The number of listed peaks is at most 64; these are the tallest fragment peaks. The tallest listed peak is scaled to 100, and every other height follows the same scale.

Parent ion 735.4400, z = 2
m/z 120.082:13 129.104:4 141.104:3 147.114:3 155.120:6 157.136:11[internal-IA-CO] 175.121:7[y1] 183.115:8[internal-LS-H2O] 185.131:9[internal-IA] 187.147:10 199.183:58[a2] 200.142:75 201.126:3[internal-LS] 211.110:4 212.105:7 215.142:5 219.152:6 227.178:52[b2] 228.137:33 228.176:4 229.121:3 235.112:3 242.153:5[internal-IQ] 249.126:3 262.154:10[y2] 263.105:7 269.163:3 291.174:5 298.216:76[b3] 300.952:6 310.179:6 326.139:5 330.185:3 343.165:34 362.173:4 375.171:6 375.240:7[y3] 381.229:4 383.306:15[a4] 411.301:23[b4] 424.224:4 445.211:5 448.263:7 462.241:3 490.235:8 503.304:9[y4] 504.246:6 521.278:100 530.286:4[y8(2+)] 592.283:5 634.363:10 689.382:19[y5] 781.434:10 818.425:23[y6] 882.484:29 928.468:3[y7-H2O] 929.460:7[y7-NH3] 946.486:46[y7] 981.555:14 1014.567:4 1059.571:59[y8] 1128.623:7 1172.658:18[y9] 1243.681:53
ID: LIAIIQEWQLSR (99%)
Modified residues: none
Elemental formula: C68H112N18O18
Error: +17.2 ppm
Residues the ladder does not order: none
Likely also present: NIDFVTFIPNYK, charge 2, m/z 735.89; its peaks: 147.114: y1 | 228.137: b2 | 310.179: y2 | 343.165: b3 | 424.224: y3 | 490.235: b4 | 521.278: y4 | 634.363: y5 | 781.434: y6 | 882.484: y7 | 981.555: y8 | 1128.623: y9

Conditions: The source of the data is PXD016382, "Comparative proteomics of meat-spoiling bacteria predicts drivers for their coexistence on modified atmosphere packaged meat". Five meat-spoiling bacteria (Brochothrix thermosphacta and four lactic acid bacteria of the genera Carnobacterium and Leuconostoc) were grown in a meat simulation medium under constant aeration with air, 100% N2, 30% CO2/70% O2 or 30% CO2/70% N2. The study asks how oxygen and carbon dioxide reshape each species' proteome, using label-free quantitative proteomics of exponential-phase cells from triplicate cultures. The sample: material: bacterial cells; medium: meat simulation medium; time: exponential growth phase. Proteolysis: trypsin. For these measurements the instrument was Q Exactive HF-X and fragmentation was done by HCD.